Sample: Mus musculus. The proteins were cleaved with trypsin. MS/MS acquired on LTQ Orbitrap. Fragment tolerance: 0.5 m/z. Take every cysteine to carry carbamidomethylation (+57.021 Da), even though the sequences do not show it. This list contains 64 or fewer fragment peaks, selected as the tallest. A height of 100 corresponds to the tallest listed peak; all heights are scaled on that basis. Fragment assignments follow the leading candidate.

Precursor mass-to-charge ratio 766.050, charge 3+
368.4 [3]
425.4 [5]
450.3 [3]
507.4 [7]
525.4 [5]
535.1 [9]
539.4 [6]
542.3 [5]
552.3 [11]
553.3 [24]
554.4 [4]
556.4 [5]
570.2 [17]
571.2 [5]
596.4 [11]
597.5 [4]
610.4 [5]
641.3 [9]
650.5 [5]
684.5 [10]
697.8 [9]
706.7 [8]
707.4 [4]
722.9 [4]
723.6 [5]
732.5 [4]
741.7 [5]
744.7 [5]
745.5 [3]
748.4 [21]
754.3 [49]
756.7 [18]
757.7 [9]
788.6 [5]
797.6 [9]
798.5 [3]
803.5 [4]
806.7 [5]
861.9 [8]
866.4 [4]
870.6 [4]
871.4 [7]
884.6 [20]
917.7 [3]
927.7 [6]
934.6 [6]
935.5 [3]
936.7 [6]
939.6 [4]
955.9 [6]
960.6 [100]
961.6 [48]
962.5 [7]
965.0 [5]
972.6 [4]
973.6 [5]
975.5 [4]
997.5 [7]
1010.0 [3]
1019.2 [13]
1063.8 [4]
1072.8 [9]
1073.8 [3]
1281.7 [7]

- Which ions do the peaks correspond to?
  y3 = 368.4 | y4 = 425.4 | y5-17 = 539.4 | y5 = 556.4 | b5 = 610.4 | b11-18^2 = 641.3 | b11^2 = 650.5 | y6 = 684.5 | b6 = 707.4 | y7 = 797.6 | y7 13C = 798.5 | y8 = 884.6 | b16^2 = 936.7 | y18^2 = 1019.2 | b19^2 = 1072.8 | b11-18 = 1281.7

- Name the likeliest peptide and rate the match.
  MQTDK(+6)PFDQTTISLQMGTNK(+6)
Match confidence: 99%
Close rivals: none close

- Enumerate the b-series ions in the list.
  b5, b6, b11, b16 and b19.

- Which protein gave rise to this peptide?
  Calponin-3 (Cnn3, Q9DAW9), residues 193 to 212.

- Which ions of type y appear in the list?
  y3, y4, y5, y6, y7, y8 and y18.